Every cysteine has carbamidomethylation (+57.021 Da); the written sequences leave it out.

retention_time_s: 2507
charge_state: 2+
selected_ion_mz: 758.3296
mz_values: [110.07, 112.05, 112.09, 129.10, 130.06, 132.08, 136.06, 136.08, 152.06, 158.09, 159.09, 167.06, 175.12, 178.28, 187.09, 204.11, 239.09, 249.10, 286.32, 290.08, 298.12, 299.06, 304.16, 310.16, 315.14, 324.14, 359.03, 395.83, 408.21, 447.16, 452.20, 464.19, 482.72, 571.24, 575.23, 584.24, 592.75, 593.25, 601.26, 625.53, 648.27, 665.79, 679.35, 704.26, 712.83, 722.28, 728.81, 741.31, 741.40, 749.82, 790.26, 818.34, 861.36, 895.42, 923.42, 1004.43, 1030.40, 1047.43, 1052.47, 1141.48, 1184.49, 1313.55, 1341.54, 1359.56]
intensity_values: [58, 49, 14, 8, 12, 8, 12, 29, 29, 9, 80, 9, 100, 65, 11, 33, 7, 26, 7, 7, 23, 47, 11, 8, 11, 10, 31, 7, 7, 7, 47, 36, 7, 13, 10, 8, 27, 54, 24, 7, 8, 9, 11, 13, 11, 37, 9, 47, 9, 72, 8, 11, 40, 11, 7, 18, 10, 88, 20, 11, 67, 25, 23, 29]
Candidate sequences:
1. WQHWREECER, 99%
Modified residues: only the fixed ones | Calculated monoisotopic mass: 1514.6473 Da | Explained intensity: 56% | Protein match: Nuclear pore complex protein Nup85 (Nup85, Q8R480) | Location: 258-267 | Stretches of unproven order: W1-Q2, W4-R5
Matched peaks: 175.12 is y1 | 304.16 is y2 | 464.19 is y3 | 722.28 is y5 | 601.26 is y8^2 | 315.14 is b2 | 452.20 is b3 | 923.42 is b6 | 1052.47 is b7 | 1341.54 is b9 | 158.09 is y1-NH3 | 447.16 is y3-NH3 | 575.23 is y4-H2O | 704.26 is y5-H2O | 861.36 is y6-NH3 | 1047.43 is y7-NH3 | 1184.49 is y8-NH3 | 592.75 is y8-NH3^2 | 298.12 is b2-NH3 | 1313.55 is a9 | 749.82 is prec-NH3^2 | 290.08 is int EC | 324.14 is int HW | 110.07 is immonium H | 112.09 is immonium R-NH3 | 159.09 is immonium W

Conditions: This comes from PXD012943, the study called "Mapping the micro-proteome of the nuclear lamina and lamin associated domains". Sample organism: Mus musculus. Cleaved with trypsin. Acquired on LTQ Orbitrap with HCD.